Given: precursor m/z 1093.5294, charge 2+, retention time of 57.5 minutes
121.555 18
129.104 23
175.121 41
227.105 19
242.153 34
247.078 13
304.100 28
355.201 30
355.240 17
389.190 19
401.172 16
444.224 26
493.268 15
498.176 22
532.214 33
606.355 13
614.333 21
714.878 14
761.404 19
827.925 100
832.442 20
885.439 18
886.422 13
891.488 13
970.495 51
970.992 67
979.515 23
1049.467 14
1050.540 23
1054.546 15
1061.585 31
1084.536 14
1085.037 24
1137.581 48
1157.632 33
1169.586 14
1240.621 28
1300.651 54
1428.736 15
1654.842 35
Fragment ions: 175.121 [y1]; 444.224 [y4]; 614.333 [y6]; 761.404 [y7]; 832.442 [y8]; 979.515 [y9]; 1050.540 [y10]; 1137.581 [y11]; 1300.651 [y12]; 1428.736 [y13]; 714.878 [y13^2]; 1654.842 [y15]; 827.925 [y15^2]; 885.439 [y16^2]; 970.495 [y18^2]; 247.078 [b2]; 304.100 [b3]; 532.214 [b5]; 1049.467 [b9]; 227.105 [internal-PE]; 355.201 [internal-PEK]; 401.172 [internal-DGID]; 970.992 [y18^2 isotope]
Ranking:
1) MDGIDPEKYSAFAFGLGPDR: 0.99
Formula: C98H144N24O31S; Share of listed intensity explained: 68%; Bonds covered: 14 of 19; Precursor neutral mass: 2185.044 Da

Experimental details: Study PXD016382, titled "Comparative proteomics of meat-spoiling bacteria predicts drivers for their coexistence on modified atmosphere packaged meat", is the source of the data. The sample: material: bacterial cells; medium: meat simulation medium; time: exponential growth phase. The peptides result from digestion with trypsin. How were the spectra acquired? On Q Exactive HF-X, using HCD.